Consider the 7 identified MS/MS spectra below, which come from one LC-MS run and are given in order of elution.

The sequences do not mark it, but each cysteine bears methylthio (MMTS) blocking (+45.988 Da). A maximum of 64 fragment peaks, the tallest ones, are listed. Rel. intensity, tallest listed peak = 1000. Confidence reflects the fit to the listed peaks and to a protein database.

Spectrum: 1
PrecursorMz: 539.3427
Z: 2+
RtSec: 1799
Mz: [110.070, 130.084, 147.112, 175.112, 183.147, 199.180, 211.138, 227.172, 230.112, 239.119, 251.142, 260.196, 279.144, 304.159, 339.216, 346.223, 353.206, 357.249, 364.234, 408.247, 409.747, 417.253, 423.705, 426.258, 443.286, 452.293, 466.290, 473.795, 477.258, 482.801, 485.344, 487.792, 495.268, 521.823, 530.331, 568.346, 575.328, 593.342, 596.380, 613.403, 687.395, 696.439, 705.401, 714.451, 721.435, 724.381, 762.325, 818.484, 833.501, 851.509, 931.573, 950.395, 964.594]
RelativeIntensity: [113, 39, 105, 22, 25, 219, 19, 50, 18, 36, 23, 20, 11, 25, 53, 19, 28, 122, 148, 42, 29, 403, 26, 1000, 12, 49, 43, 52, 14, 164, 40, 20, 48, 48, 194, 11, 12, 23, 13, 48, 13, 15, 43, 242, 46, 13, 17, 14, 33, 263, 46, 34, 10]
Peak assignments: 147.11 y1 +K; 260.20 y2 +I; 357.25 y3 +P; 485.34 y4 +K; 613.40 y5 +Q; 714.45 y6 +T; 851.51 y7 +H; 426.26 y7²⁺; 964.59 y8 +I; 482.80 y8²⁺; 227.17 b2 +LI; 364.23 b3 +H; 593.34 b5 +TQ; 721.44 b6 +K; 818.48 b7 +P; 409.75 b7²⁺; 931.57 b8 +I; 466.29 b8²⁺; 130.08 y1-NH3; 596.38 y5-NH3; 696.44 y6-H2O; 833.50 y7-H2O; 417.25 y7-H2O²⁺; 473.80 y8-H2O²⁺; 346.22 b3-H2O; 575.33 b5-H2O; 199.18 a2; 530.33 precursor-H2O²⁺; 230.11 TQ internal; 495.27 HTQK internal; 110.07 imm. H
Suggested sequence: LIHTQKPIK
Assignment confidence: near certain
PTMs: none | Protein: FABP domain-containing protein (HPBE_LOCUS22196, A0A3P8BXV7) | Order taken from the database: none

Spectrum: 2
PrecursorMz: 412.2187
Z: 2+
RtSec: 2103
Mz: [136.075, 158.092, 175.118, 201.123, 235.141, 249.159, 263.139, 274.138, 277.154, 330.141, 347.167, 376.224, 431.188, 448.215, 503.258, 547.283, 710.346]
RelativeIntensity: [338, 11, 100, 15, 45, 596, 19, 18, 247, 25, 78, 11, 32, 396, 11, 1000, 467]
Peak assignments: 175.12 y1 +R; 347.17 y3 +GD; 448.22 y4 +T; 547.28 y5 +V; 710.35 y6 +Y; 277.15 b2 +IY; 376.22 b3 +V; 158.09 y1-NH3; 330.14 y3-NH3; 431.19 y4-NH3; 249.16 a2; 201.12 VT internal; 263.14 YV internal; 136.08 imm. Y
Suggested sequence: IYVTGDR
Assignment confidence: near certain
PTMs: none | Protein: F-BAR domain-containing protein (HPBE_LOCUS9834, A0A3P7ZEG5) | Order taken from the database: G5-D6

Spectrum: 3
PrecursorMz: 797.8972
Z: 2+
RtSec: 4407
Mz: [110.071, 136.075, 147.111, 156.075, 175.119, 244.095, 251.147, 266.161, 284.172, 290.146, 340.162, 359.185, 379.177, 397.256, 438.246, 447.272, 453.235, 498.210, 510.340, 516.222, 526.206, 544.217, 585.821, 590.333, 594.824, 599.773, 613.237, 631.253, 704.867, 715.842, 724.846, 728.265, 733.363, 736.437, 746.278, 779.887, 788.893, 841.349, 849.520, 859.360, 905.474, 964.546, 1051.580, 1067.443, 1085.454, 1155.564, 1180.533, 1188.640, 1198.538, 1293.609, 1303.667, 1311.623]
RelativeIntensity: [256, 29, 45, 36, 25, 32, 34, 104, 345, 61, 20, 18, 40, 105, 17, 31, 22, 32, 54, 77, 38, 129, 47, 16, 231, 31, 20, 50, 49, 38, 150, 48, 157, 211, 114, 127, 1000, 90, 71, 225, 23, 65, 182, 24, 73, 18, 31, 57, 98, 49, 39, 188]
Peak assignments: 147.11 y1 +K; 284.17 y2 +H; 397.26 y3 +L; 510.34 y4 +I; 736.44 y6 +PE; 849.52 y7 +I; 964.55 y8 +D; 1051.58 y9 +S; 1188.64 y10 +H; 594.82 y10²⁺; 704.87 y12²⁺ +GY; 244.10 b3 +EGG; 544.22 b5 +YH; 631.25 b6 +S; 746.28 b7 +D; 859.36 b8 +I; 1085.45 b10 +PE; 1198.54 b11 +I; 599.77 b11²⁺; 1311.62 b12 +L; 724.85 b13²⁺ +H; 266.16 y2-H2O; 585.82 y10-H2O²⁺; 526.21 b5-H2O; 613.24 b6-H2O; 728.27 b7-H2O; 841.35 b8-H2O; 1067.44 b10-H2O; 1180.53 b11-H2O; 1293.61 b12-H2O; 715.84 b13-H2O²⁺; 516.22 a5; 788.89 precursor-H2O²⁺; 590.33 PEILH internal; 110.07 imm. H; 136.08 imm. Y
Suggested sequence: EGGYHSDIPEILHK
Assignment confidence: near certain
PTMs: none | Protein: Nucleosome assembly protein 1-like 1 (HPBE_LOCUS6698, A0A183FIH4) | Order taken from the database: E1-G2, P9-E10

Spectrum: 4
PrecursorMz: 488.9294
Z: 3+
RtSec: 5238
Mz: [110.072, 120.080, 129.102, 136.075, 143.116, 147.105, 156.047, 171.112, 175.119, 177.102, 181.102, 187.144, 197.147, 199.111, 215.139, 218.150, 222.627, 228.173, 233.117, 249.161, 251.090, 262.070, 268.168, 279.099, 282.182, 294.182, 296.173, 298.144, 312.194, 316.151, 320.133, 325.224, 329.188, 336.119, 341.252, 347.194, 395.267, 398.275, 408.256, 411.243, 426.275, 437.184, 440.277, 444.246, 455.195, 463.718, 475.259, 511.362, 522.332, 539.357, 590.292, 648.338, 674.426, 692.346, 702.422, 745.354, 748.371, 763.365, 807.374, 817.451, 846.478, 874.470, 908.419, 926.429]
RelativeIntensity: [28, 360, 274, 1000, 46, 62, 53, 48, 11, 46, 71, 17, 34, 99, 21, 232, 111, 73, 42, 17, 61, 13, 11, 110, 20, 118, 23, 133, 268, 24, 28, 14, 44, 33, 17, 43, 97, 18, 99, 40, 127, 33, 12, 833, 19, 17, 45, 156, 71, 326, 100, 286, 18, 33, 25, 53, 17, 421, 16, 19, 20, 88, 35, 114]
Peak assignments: 218.15 y2 +AK; 347.19 y3 +E; 444.25 y4 +P; 222.63 y4²⁺; 648.34 y6 +GF; 763.37 y7 +D; 926.43 y8 +Y; 463.72 y8²⁺; 228.17 b2 +KV; 325.22 b3 +P; 426.28 b4 +T; 539.36 b5 +L; 702.42 b6 +Y; 817.45 b7 +D; 874.47 b8 +G; 129.10 y1-H2O; 745.35 y7-H2O; 908.42 y8-H2O; 522.33 b5-NH3; 398.28 a4; 511.36 a5; 674.43 a6; 846.48 a8; 187.14 TL-CO internal; 215.14 TL internal; 279.10 YD internal; 294.18 PTL-H2O internal; 312.19 PTL internal; 336.12 YDG internal; 475.26 PTLY internal; 120.08 imm. F; 136.08 imm. Y
Suggested sequence: KVPTLYDGFPEAK
Assignment confidence: near certain
PTMs: none | Protein: glutathione transferase (HPBE_LOCUS10558, A0A183FRS0) | Order taken from the database: K1-V2, A12-K13

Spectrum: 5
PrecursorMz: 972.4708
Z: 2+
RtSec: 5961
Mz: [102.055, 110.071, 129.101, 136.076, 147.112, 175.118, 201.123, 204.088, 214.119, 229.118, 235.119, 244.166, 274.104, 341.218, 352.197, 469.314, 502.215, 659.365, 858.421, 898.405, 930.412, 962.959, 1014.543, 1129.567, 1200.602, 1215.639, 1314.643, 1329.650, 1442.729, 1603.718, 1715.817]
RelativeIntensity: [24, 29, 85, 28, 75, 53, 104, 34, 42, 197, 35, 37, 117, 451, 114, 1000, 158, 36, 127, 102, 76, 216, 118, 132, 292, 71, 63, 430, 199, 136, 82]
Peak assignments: 147.11 y1 +K; 469.31 y4 +PPK; 1014.54 y8; 1129.57 y9 +D; 1200.60 y10 +A; 1329.65 y11 +E; 1442.73 y12 +I; 1715.82 y15 +SGE; 858.42 y15²⁺; 229.12 b2 +VE; 502.22 b5 +SGE; 930.41 b9; 129.10 y1-H2O; 201.12 a2; 274.10 ESG internal; 102.06 imm. E
Suggested sequence: VESGEIEADWDMLPPKK
Assignment confidence: near certain
PTMs: none | Protein: Calreticulin (crt, Q0VJ74) | Order taken from the database: V1-E2, S3-E5, W10-L13, P14-K16

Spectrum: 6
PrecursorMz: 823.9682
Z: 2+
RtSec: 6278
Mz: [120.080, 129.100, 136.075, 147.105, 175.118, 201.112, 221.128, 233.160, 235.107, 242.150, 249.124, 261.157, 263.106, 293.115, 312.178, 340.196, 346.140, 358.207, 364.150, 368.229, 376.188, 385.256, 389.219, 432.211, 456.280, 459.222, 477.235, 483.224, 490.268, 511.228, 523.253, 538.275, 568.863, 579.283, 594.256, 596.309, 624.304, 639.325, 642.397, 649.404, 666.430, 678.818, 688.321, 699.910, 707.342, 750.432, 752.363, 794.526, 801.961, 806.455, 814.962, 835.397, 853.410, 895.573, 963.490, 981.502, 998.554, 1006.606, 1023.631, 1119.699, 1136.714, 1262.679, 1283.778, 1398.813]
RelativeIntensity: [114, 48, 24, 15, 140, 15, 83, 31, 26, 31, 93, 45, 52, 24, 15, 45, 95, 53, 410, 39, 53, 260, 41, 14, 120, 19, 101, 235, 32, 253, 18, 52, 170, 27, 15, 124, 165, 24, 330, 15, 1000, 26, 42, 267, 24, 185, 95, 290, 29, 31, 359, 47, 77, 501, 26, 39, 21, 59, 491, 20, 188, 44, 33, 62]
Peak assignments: 175.12 y1 +R; 385.26 y3 +PI; 666.43 y6 +PLA; 794.53 y7 +K; 895.57 y8 +T; 1023.63 y9 +Q; 1136.71 y10 +L; 568.86 y10²⁺; 1283.78 y11 +F; 642.40 y11²⁺; 1398.81 y12 +D; 699.91 y12²⁺; 750.43 y13²⁺ +T; 249.12 b2 +FT; 364.15 b3 +D; 624.30 b5 +FL; 752.36 b6 +Q; 853.41 b7 +T; 981.50 b8 +K; 1262.68 b11 +PLA; 368.23 y3-NH3; 649.40 y6-NH3; 1006.61 y9-NH3; 1119.70 y10-NH3; 346.14 b3-H2O; 835.40 b7-H2O; 963.49 b8-H2O; 221.13 a2; 596.31 a5; 814.96 precursor-H2O²⁺; 242.15 LQ internal; 340.20 QTK-H2O internal; 358.21 QTK internal; 376.19 DFL internal; 389.22 FLQ internal; 477.24 TDFL internal; 490.27 FLQT internal; 120.08 imm. F
Suggested sequence: FTDFLQTKPLAPIR
Assignment confidence: near certain
PTMs: none | Order taken from the database: P9-A11, P12-I13

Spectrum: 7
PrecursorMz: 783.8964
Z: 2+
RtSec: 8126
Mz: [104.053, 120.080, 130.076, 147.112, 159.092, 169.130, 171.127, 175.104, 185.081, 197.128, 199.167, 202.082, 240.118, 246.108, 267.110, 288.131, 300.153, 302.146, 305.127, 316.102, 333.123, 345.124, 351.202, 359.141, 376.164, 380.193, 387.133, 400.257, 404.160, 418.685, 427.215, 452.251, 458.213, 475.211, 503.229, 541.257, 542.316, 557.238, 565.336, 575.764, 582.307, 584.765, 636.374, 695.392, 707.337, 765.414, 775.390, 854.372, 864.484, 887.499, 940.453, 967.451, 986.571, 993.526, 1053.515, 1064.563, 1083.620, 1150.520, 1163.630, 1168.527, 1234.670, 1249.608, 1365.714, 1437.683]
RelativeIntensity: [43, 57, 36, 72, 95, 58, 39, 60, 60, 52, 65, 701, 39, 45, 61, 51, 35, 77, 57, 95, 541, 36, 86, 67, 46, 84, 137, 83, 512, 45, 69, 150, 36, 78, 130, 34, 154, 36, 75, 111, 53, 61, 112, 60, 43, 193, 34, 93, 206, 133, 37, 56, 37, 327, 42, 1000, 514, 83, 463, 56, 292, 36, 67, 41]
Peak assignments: 147.11 y1 +K; 351.20 y3 +GF; 452.25 y4 +T; 565.34 y5 +L; 636.37 y6 +A; 765.41 y7 +E; 864.48 y8 +V; 993.53 y9 +E; 1064.56 y10 +A; 1163.63 y11 +V; 1234.67 y12 +A; 1365.71 y13 +M; 202.08 b2 +SN; 333.12 b3 +M; 404.16 b4 +A; 503.23 b5 +V; 387.13 b4-NH3; 557.24 b6-NH3; 305.13 a3; 376.16 a4; 775.39 precursor-NH3²⁺; 104.05 imm. M; 120.08 imm. F
Suggested sequence: SNMAVAEVEALTGFK
Assignment confidence: near certain
PTMs: none | Protein: NTR domain-containing protein (HPBE_LOCUS16109, A0A183G3U2) | Order taken from the database: S1-N2, G13-F14

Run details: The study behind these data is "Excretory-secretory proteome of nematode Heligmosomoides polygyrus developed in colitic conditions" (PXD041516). Material from Heligmosomoides polygyrus bakeri was analysed. Recorded for this sample: material: excretory-secretory products; time: L4 stage (6 days post infection). Digestion was done with trypsin. Data acquired on LTQ Orbitrap Elite.